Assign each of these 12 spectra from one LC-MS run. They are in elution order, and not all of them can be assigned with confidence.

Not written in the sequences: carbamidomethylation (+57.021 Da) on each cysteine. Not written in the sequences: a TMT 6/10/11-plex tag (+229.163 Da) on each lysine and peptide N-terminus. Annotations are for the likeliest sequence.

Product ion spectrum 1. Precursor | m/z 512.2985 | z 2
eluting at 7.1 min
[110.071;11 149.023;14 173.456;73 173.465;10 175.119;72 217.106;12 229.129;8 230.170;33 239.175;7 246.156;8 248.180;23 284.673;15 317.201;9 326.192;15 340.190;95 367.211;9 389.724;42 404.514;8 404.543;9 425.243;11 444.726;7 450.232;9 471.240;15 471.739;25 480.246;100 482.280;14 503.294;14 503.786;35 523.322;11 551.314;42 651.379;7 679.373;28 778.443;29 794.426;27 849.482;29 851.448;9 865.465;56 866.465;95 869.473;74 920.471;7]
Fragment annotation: -
Candidate sequences: no confident match
Precursor neutral mass: 1022.582 Da

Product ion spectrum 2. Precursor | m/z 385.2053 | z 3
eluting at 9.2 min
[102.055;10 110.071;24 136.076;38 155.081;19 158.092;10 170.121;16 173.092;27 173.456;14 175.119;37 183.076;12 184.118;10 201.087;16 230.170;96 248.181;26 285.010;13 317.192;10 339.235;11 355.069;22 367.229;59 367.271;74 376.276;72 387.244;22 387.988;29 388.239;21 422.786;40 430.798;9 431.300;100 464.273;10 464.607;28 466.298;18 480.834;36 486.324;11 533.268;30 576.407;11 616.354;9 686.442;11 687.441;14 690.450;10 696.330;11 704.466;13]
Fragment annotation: -
Candidate sequences: no reliable match
Precursor neutral mass: 1152.594 Da

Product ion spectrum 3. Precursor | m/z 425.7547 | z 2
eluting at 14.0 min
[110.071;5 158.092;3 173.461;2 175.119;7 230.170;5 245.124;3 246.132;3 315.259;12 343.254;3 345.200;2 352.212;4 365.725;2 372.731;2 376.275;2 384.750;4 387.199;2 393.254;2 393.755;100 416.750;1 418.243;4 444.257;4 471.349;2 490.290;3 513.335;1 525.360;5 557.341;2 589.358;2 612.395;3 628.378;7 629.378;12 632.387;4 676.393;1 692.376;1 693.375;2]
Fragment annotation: -
Candidate sequences: unidentified
Precursor neutral mass: 849.495 Da

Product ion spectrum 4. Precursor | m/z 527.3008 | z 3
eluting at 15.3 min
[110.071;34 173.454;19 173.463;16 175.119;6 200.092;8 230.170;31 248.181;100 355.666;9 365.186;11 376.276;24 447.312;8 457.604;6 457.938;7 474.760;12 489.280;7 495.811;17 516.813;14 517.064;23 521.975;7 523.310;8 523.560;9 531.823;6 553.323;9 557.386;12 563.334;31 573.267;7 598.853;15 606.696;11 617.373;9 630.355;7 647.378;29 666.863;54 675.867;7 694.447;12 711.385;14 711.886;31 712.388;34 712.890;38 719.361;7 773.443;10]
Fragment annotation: -
Candidate sequences: unknown
Precursor neutral mass: 1578.881 Da

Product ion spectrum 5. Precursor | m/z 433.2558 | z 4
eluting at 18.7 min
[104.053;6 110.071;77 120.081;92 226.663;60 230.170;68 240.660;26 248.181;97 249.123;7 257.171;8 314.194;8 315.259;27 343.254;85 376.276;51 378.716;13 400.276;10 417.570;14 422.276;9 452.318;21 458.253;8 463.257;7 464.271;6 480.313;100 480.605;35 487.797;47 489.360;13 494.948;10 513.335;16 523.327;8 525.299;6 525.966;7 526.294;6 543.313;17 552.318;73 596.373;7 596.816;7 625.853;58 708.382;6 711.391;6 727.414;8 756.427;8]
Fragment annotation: -
Candidate sequences: no peptide assigned
Precursor neutral mass: 1728.994 Da

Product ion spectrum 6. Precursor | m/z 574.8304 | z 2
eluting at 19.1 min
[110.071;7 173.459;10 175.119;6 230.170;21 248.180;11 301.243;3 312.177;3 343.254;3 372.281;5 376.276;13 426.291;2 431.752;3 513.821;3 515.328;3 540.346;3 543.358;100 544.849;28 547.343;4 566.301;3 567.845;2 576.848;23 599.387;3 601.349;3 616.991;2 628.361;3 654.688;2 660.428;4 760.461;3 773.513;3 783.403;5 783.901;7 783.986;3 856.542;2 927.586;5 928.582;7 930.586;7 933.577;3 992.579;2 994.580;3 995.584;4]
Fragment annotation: -
Candidate sequences: no reliable match
Precursor neutral mass: 1147.646 Da

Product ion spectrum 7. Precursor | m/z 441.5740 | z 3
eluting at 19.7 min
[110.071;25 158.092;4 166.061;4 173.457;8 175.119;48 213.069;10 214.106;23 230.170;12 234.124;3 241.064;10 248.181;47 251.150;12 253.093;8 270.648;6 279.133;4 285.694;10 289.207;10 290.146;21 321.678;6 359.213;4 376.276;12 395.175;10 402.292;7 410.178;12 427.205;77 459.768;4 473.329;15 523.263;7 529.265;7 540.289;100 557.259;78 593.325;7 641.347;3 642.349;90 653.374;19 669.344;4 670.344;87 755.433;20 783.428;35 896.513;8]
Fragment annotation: imm H = 110.071, y1-NH3 = 158.092, y1 = 175.119, y3++ = 214.106, cleaved tag = 230.170, int(IH) = 251.150, int(HD) = 253.093, y4++ = 270.648, y2 = 290.146, y3-NH3 = 410.178, y3 = 427.205, y4-NH3 = 523.263, y4 = 540.289
Candidate sequences:
1. RHMEIHDR [60%]
Precursor neutral mass: 1321.700 Da

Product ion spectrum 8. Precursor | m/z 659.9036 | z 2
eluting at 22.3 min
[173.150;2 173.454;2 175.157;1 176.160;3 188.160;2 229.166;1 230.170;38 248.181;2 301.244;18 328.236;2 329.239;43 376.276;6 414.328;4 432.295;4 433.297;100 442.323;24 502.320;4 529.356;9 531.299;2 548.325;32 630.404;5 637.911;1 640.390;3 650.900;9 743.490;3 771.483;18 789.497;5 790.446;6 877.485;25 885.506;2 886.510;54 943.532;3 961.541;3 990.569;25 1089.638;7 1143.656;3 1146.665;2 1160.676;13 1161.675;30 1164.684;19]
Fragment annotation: -
Candidate sequences: unidentified
Precursor neutral mass: 1317.793 Da

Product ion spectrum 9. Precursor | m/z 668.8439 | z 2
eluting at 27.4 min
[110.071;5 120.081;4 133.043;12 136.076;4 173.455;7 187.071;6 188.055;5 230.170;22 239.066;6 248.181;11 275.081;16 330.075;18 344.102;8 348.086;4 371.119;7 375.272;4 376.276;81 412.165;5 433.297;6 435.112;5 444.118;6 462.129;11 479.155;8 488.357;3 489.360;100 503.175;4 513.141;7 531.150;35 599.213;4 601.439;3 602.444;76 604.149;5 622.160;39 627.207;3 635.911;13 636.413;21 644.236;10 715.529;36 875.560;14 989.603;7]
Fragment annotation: -
Candidate sequences: no peptide assigned
Precursor neutral mass: 1335.673 Da

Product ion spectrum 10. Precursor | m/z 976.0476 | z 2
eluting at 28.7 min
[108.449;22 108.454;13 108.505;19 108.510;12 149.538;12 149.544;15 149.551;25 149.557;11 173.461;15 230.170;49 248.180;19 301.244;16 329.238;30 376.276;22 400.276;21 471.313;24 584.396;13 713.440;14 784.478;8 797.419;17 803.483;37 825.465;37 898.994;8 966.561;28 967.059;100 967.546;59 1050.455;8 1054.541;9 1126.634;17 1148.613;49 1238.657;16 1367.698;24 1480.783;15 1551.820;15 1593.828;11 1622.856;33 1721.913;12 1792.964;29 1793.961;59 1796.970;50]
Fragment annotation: -
Candidate sequences: none found
Precursor neutral mass: 1950.081 Da

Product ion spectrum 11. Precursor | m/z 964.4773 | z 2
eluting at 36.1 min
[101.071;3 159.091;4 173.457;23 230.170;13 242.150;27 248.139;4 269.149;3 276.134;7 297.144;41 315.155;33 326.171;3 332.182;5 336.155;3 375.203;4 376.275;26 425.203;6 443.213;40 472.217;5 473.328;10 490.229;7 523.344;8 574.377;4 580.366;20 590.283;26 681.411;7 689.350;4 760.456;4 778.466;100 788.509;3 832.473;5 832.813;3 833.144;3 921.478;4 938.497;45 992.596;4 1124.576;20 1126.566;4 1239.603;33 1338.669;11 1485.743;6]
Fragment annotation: -
Candidate sequences: no reliable match
Precursor neutral mass: 1926.940 Da

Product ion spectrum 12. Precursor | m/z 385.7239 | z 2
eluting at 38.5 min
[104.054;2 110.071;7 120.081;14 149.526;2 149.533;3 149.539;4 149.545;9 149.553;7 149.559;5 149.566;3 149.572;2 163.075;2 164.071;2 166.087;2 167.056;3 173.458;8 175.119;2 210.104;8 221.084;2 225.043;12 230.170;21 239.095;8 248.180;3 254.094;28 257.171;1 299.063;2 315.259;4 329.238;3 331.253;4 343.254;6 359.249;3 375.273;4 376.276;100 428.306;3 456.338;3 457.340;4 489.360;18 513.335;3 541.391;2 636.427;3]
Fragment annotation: -
Candidate sequences: unknown
Precursor neutral mass: 769.433 Da

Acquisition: Origin (species): Homo sapiens. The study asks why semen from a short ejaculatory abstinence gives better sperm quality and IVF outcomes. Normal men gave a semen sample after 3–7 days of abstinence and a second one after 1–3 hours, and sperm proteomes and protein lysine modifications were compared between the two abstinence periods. Sample conditions: material: sperm from semen; clinical group: normal. Digested with trypsin. Acquisition: HCD on Orbitrap Fusion.